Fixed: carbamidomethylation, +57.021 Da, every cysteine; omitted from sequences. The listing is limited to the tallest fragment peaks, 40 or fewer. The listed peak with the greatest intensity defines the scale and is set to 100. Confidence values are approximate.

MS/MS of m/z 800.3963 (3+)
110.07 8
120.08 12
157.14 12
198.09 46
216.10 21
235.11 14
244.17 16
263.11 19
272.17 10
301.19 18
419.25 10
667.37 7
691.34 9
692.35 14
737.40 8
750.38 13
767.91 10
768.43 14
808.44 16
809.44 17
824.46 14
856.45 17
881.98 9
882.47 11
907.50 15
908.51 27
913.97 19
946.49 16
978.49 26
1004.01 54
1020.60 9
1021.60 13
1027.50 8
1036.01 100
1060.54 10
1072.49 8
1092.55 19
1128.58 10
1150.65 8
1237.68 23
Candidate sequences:
- GSAIDEDIVTRVAEEM[Oxidation]TFFPR, probability 99%
Modified residues: oxidation on M16 | Elemental formula: C104H163N27O36S | Theoretical neutral mass: 2398.1475 Da | Intensity explained: 59% | Bond coverage: 10 of 20 | Observed mass: 2398.167 Da | Residues whose order the peaks leave open: G1-A3, I8-V9, T10-A13, E14-M16, T17-F18, P20-R21
Annotated peaks: 120.08 is Imm-F; 198.09 is b3-H2O+; 216.10 is b3+; 272.17 is y2+; 419.25 is y3+; 667.37 is y5+; 691.34 is y11-NH3++; 750.38 is y12++; 824.46 is y14-CH4SO++; 856.45 is y14++; 913.97 is y15++; 946.49 is y16-CH4SO++; 978.49 is y16++; 1004.01 is y17-CH4SO++; 1027.50 is y17-NH3++; 1036.01 is y17++; 1060.54 is y18-CH4SO++; 1072.49 is y8+; 1092.55 is y18++

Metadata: Organism: Homo sapiens. Digestion was done with trypsin. Fragmentation by HCD.